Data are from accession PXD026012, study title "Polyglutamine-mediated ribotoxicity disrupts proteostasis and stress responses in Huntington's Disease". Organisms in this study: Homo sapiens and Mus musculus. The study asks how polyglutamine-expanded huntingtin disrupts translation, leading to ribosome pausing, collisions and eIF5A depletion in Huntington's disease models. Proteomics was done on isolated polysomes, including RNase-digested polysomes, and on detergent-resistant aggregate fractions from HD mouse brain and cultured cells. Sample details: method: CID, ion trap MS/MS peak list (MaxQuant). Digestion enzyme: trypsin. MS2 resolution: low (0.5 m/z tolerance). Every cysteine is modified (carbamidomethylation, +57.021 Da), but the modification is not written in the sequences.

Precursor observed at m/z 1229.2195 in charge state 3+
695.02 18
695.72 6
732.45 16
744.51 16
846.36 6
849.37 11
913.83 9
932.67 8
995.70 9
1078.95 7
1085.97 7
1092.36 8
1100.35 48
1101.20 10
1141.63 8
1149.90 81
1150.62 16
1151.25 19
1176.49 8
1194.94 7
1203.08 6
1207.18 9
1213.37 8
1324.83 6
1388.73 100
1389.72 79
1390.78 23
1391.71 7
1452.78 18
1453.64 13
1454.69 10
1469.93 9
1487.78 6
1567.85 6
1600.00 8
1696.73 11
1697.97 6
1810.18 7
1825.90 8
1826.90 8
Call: unassigned